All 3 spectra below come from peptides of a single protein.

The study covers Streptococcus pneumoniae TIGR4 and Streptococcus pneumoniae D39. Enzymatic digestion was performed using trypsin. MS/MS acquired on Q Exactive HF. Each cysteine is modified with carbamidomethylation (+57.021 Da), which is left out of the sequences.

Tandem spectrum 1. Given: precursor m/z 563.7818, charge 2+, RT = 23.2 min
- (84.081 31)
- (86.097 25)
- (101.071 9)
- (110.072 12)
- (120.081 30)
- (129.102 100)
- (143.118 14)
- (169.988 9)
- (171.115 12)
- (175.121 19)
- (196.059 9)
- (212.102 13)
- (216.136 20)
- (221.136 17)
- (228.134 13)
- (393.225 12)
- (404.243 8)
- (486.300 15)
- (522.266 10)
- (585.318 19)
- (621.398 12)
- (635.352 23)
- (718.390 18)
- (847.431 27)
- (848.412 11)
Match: SKEM(+15.99)LEAFR
Est. probability: 99%
Not ruled out: nothing close
Annotated peaks:
- (84.081 31) "immonium K-NH3"
- (86.097 25) "immonium L/I"
- (101.071 9) "?"
- (110.072 12) "?"
- (120.081 30) "immonium F"
- (129.102 100) "?"
- (143.118 14) "?"
- (169.988 9) "?"
- (171.115 12) "?"
- (175.121 19) "y_1"
- (196.059 9) "?"
- (212.102 13) "?"
- (216.136 20) "b_2"
- (221.136 17) "?"
- (228.134 13) "?"
- (393.225 12) "y_3"
- (404.243 8) "?"
- (486.300 15) "?"
- (522.266 10) "y_4"
- (585.318 19) "?"
- (621.398 12) "?"
- (635.352 23) "y_5"
- (718.390 18) "y_6-CH4SO"
- (847.431 27) "y_7-CH4SO"
- (848.412 11) "?"

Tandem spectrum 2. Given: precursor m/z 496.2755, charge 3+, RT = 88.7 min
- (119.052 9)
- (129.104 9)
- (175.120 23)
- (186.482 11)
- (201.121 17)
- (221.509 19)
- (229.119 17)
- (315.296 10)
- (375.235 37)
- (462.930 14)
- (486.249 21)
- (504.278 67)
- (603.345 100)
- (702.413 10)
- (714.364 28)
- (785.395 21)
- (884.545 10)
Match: KEDIIDAVVESLR
Est. probability: 99%
Not ruled out: nothing close
Annotated peaks:
- (119.052 9) "?"
- (129.104 9) "?"
- (175.120 23) "y_1"
- (186.482 11) "?"
- (201.121 17) "int(SL)"
- (221.509 19) "?"
- (229.119 17) "int(DI)"
- (315.296 10) "?"
- (375.235 37) "y_3"
- (462.930 14) "?"
- (486.249 21) "b_4"
- (504.278 67) "y_4"
- (603.345 100) "y_5"
- (702.413 10) "y_6"
- (714.364 28) "b_6"
- (785.395 21) "b_7"
- (884.545 10) "?"

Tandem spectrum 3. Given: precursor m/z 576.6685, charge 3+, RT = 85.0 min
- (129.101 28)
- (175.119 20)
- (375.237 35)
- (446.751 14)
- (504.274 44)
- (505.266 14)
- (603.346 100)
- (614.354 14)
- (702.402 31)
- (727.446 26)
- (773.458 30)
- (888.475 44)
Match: IKKEDIIDAVVESLR
Est. probability: 99%
Not ruled out: nothing close
Annotated peaks:
- (129.101 28) "?"
- (175.119 20) "y_1"
- (375.237 35) "y_3"
- (446.751 14) "?"
- (504.274 44) "y_4"
- (505.266 14) "?"
- (603.346 100) "y_5"
- (614.354 14) "b_5"
- (702.402 31) "y_6"
- (727.446 26) "b_6"
- (773.458 30) "y_7"
- (888.475 44) "y_8"

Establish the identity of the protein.
Transcription termination/antitermination protein NusA (nusA, A0A0H2ZL13, Streptococcus pneumoniae).

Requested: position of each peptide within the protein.
SKEMLEAFR (2-10), IKKEDIIDAVVESLR (18-32), KEDIIDAVVESLR (20-32).

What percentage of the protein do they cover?
24 out of 378 residues (6%).